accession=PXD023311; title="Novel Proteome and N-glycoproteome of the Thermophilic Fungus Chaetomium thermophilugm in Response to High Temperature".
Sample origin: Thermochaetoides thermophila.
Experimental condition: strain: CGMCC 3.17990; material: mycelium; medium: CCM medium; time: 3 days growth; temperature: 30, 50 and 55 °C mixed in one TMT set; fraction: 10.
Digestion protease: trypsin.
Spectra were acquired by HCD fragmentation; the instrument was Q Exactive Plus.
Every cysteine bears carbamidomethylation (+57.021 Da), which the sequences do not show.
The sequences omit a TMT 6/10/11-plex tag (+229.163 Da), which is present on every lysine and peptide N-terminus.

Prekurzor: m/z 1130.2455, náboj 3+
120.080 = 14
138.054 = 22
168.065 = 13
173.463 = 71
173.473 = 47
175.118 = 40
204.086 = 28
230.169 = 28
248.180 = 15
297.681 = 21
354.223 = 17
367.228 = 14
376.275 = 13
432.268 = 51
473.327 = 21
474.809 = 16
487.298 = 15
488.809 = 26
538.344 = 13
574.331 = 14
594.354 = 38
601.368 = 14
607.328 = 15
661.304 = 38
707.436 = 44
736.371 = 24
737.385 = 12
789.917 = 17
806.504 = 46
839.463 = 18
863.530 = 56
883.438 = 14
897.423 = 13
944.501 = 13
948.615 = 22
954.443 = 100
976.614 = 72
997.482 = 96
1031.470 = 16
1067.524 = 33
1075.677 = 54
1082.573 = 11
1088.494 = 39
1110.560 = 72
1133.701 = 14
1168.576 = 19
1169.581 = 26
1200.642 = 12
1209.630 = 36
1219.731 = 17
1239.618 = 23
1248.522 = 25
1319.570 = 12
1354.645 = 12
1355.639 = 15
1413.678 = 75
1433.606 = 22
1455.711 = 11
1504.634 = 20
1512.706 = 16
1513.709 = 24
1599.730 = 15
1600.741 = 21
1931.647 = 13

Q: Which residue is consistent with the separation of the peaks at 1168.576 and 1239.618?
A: With a residue mass of 71.037, alanine (A) matches the gap of 71.042.

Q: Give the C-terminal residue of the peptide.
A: Residue: arginine (R).

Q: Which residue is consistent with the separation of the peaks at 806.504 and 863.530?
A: That is a gap of 57.026, so it matches glycine (G) (residue mass 57.021).

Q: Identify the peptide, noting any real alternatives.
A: HLNIVGLVGSIDNDLSGTDATIGCYSALQR [99%]

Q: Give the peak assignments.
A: y8 at 954.44 | b7 at 976.61 | b6 at 863.53 | b8 at 1075.68 | b6(2+) at 432.27 | b5 at 806.50 | b4 at 707.44 | y1 at 175.12 | b3 at 594.35 | b22-NH3(2+) at 1209.63 | y9 at 1067.52 | whole tag at 230.17 | y10 13C at 1169.58 | b7(2+) at 488.81 | y14 13C at 1513.71 | y11 at 1239.62 | a7 at 948.62 | b3(2+) at 297.68 | y15 13C at 1600.74 | y10 at 1168.58 | b4(2+) at 354.22 | b10 at 1219.73 | y14 at 1512.71 | y4 at 487.30 | y12 13C at 1355.64 | y15 at 1599.73 | y5 at 574.33 | b1 at 367.23 | b10-H2O(2+) at 601.37 | y7 at 897.42 | b8(2+) at 538.34 | y12 at 1354.65 | y6 at 737.39

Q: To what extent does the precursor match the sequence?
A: Calculated m/z 1130.2505 implies an error of -4.4 ppm.